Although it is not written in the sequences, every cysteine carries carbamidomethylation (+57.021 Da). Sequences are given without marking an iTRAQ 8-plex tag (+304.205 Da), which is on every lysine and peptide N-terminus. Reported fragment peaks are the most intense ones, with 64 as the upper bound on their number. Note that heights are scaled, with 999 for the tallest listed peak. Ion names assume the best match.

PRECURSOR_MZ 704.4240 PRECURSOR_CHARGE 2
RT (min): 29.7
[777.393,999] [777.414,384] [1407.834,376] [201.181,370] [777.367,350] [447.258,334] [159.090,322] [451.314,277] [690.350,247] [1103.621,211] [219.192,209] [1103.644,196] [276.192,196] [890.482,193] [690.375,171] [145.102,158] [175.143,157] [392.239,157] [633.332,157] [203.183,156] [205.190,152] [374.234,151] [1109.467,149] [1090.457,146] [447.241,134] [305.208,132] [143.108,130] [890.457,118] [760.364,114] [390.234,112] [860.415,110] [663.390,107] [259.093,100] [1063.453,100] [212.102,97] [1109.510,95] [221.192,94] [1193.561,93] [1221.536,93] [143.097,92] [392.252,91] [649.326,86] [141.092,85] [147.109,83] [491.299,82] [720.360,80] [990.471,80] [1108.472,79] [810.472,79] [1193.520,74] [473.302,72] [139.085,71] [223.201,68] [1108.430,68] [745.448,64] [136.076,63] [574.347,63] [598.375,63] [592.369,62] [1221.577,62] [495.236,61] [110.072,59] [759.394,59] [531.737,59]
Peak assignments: 1407.834 [precursor] | 451.314 [y1] | 392.239 [b1] | 305.208 [whole tag] | 663.390 [b4] | 810.472 [b5] | 473.302 [b2-18] | 745.448 [y3] | 574.347 [b3-18] | 598.375 [y2] | 592.369 [b3]
Suggested sequence: SVTAFFK 0.90
Monoisotopic mass: 1406.8383 Da
Precursor mass error: -3.5 ppm
Explained intensity: 15%
Bonds covered: 5 of 6
Order not fixed by the main ion series: V2-T3

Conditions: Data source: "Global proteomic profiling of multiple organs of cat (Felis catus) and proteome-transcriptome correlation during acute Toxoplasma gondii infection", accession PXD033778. The sample was taken from Felis catus. Proteolysis was carried out with trypsin. MS used: TripleTOF 5600.